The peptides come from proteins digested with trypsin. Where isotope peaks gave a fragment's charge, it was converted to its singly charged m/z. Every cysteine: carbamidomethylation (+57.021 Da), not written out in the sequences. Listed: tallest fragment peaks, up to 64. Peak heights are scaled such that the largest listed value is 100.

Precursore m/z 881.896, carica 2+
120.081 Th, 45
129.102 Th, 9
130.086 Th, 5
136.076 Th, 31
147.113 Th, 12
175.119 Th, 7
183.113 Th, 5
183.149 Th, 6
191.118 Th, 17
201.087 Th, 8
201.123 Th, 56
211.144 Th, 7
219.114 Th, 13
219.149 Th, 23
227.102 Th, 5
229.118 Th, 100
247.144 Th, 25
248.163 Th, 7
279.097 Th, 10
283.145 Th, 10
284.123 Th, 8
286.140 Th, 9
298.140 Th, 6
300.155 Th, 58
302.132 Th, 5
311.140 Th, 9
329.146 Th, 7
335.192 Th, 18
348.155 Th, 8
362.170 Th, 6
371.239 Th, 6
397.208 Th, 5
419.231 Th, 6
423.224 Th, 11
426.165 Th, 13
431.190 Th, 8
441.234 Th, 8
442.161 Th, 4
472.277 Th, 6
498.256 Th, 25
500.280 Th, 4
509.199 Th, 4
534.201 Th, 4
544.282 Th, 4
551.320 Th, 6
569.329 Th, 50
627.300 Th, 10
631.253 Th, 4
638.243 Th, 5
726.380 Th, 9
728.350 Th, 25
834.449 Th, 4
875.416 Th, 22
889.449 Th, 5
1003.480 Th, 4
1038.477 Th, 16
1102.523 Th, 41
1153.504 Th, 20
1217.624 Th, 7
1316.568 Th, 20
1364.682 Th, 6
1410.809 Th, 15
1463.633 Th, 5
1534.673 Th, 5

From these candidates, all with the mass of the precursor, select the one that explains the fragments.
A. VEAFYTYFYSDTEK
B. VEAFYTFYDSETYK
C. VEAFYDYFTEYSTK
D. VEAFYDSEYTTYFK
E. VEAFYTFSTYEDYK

C, sequence VEAFYDYFTEYSTK.

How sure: confident
Peaks accounted for:
y1+: 147.113
y2+: 248.163
y3+: 335.192
y4+: 498.256
y5+: 627.300
y6+: 728.350
y7+: 875.416
y8+: 1038.477
y9+: 1153.504
y10+: 1316.568
y11+: 1463.633
y12+: 1534.673
b2+: 229.118
b3+: 300.155
y1-H2O+: 129.102
y1-NH3+: 130.086
a2+: 201.123
internal AF-CO: 191.118
internal EA: 201.087
internal AF: 219.114
internal YD: 279.097
internal FY-CO: 283.145
internal FY: 311.140
internal EAF: 348.155
internal FYD: 426.165
internal YDY: 442.161
Imm-F: 120.081
Imm-Y: 136.076